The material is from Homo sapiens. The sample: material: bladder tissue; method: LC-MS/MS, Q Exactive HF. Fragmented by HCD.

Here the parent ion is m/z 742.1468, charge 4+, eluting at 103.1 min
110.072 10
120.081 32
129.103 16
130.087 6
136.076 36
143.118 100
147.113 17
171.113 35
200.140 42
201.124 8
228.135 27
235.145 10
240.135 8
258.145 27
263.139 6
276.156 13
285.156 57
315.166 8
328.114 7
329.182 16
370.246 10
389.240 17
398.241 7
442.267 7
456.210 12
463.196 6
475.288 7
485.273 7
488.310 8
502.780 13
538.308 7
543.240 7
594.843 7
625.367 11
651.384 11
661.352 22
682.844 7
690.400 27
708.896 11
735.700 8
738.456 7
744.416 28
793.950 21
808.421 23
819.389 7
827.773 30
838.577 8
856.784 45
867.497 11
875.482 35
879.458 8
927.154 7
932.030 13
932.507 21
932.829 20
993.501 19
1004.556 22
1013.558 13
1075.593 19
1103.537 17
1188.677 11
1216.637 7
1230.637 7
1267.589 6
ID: GINISPDDKYIYVADILAHEIHVLEK
Confidence: 99%
Modified residues: none; Elemental formula: C136H213N33O41; Bonds covered: 21 of 25; Organism: Homo sapiens; Observed mass: 2964.558 Da; Stretches of unproven order: G1-I2, P6-K9
Ions assigned:
147.11,y1
276.16,y2
389.24,y3
488.31,y4
625.37,y5
738.46,y6
867.50,y7
1004.56,y8
502.78,y8 2+
1075.59,y9
1188.68,y10
594.84,y10 2+
651.38,y11 2+
708.90,y12 2+
744.42,y13 2+
793.95,y14 2+
875.48,y15 2+
932.03,y16 2+
1013.56,y17 2+
827.77,y21 3+
856.78,y22 3+
171.11,b2
285.16,b3
398.24,b4
485.27,b5
1103.54,b10
129.10,y1-H2O
130.09,y1-NH3
258.15,y2-H2O
1230.64,b22-H2O 2+
143.12,a2
370.25,a4
200.14,internal IN-CO
201.12,internal IS
228.14,internal IN
235.15,internal YV-CO
263.14,internal YV
315.17,internal NIS
328.11,internal PDD
456.21,internal PDDK
110.07,H immonium
136.08,Y immonium